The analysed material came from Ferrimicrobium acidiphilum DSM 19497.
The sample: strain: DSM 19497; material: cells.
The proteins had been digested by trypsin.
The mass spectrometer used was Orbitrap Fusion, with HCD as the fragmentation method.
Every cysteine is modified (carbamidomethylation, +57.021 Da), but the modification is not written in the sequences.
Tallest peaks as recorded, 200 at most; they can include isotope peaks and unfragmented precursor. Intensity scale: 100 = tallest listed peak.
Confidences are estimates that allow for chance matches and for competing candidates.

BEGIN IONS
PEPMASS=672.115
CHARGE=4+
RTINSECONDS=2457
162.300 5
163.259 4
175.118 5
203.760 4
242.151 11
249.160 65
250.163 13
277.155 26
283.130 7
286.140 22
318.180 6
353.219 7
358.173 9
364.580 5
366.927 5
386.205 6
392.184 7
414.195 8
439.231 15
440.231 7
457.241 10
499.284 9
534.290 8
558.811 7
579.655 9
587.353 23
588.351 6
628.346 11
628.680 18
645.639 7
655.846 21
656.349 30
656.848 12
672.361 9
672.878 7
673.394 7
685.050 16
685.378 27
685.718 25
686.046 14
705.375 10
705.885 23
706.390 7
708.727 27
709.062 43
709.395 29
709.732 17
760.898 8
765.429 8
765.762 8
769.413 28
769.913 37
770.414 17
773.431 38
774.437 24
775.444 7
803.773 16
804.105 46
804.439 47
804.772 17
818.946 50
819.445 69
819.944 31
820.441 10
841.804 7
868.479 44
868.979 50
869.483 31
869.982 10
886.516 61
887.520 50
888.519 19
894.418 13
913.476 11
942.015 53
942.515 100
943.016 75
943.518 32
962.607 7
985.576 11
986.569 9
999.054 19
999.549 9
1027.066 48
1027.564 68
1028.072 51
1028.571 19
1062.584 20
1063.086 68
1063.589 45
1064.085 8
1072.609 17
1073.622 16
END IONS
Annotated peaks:
- int(GLA), 242.151
- a2, 249.160
- a2 iso1, 250.163
- b2, 277.155
- int(LDG), 286.140
- int(GLF), 318.180
- b3, 392.184
- y11 2+, 558.811
- y18 3+, 628.346
- b18 3+, 628.680
- y13 2+, 655.846
- y13 2+ iso1, 656.349
- y13 2+ iso2, 656.848
- y20 3+, 685.050
- y20 3+ iso1, 685.378
- y20 3+ iso2, 685.718
- y14 2+, 705.375
- y21 3+, 708.727
- y21 3+ iso1, 709.062
- y21 3+ iso2, 709.395
- y21 3+ iso3, 709.732
- y15-NH3 2+, 760.898
- y23 3+, 765.429
- y23 3+ iso1, 765.762
- y15 2+, 769.413
- y15 2+ iso1, 769.913
- y15 2+ iso2, 770.414
- y24 3+, 803.773
- y16 2+, 818.946
- y16 2+ iso1, 819.445
- y16 2+ iso2, 819.944
- y16 2+ iso3, 820.441
- y17 2+, 868.479
- y17 2+ iso1, 868.979
- y17 2+ iso2, 869.483
- y17 2+ iso3, 869.982
- y18 2+, 942.015
- b18 2+, 942.515
- b18 2+ iso1, 943.016
- b18 2+ iso2, 943.518
- y20 2+, 1027.066
- y20 2+ iso1, 1027.564
- y20 2+ iso2, 1028.072
- y20 2+ iso3, 1028.571
- y21 2+, 1062.584
Hits:
- YLDGLAGLFVVQVGHGRTELAEAAAK, fairly confident
Elemental formula: C121H193N33O36; Theoretical neutral mass: 2684.4286 Da; Matched intensity: 63%; Protein: L-lysine--8-amino-7-oxononanoate transaminase (bioK1, A0A0D8FYE0); Protein's organism: Ferrimicrobium acidiphilum; Order taken from the database: Y1-L2, G4-L5, G7-L8, G14-H15, G16-T18, E19-K26
Further peaks fit a co-eluting peptide: AAQSVLWDLALR (2+), giving y1 175.118, b4 358.173, b5 457.241, y5 587.353, y6 773.431, y7 886.516